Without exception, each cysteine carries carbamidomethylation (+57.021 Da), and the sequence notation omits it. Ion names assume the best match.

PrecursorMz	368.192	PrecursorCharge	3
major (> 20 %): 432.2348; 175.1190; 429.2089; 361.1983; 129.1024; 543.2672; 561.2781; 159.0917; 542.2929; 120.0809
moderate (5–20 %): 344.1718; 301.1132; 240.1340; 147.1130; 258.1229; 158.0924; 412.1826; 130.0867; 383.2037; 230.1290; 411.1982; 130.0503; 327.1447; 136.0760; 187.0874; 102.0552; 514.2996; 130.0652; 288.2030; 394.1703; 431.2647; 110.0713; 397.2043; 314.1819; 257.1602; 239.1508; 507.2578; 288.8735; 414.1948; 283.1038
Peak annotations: [(175.12, "y1+"), (361.20, "y2+"), (432.23, "y3+"), (561.28, "y4+"), (257.16, "b2+"), (314.18, "b3+"), (429.21, "b4+"), (542.29, "b5+"), (158.09, "y1-NH3+"), (344.17, "y2-NH3+"), (543.27, "y4-H2O+"), (239.15, "b2-H2O+"), (240.13, "b2-NH3+"), (120.08, "b2-H2O++"), (411.20, "b4-H2O+"), (412.18, "b4-NH3+"), (514.30, "a5+"), (230.13, "internal-AW-CO"), (258.12, "internal-AW"), (301.11, "internal-QGD"), (414.19, "internal-QGDL"), (102.06, "immonium E"), (159.09, "immonium W")]
Best match: KQGDLEAWR, probability 0.99
Modified residues: none | Elemental formula: C48H75N15O15 | Calculated monoisotopic mass: 1101.5567 Da

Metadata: Recorded for this sample: run type: standard. The technique used to fragment the peptides was HCD. No biological sample was used; the peptides were synthesised.